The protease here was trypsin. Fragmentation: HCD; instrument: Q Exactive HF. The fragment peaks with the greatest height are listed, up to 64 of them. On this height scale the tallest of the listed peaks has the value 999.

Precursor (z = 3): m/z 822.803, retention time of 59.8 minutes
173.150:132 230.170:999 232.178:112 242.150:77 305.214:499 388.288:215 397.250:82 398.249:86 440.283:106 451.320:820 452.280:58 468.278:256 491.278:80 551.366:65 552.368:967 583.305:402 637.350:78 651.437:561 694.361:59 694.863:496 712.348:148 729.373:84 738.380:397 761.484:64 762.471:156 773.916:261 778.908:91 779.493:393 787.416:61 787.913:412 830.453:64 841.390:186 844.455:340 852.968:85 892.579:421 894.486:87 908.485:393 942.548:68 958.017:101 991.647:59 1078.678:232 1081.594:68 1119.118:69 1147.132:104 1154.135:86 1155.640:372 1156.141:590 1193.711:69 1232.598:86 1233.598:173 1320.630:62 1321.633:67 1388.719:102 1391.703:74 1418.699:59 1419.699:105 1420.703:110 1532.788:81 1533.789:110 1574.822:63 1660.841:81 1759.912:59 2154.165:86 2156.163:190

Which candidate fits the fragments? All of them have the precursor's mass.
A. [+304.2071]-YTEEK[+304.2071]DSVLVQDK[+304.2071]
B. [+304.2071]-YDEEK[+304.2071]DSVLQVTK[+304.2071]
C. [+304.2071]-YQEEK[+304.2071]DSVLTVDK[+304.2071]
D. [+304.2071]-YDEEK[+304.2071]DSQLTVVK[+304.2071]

B, namely [+304.2071]-YDEEK[+304.2071]DSVLQVTK[+304.2071]. Matched fragment ions of the b and y series: 2 for A, 22 for B, 3 for C and 13 for D.

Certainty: very strong
Ions assigned:
  242.150 LQ internal
  305.214 whole tag
  440.283 a1
  451.320 y1
  468.278 b1
  552.368 y2
  583.305 b2
  637.350 b5^2
  651.437 y3
  694.863 b6^2
  712.348 b3
  729.373 b7-18^2
  738.380 b7^2
  761.484 y4-18
  762.471 y4-17
  778.908 b8-18^2
  779.493 y4
  787.913 b8^2
  841.390 b4
  844.455 b9^2
  892.579 y5
  908.485 b10^2
  942.548 y11^2
  958.017 b11^2
  991.647 y6
  1078.678 y7
  1193.711 y8
  1388.719 b6
  1574.822 b8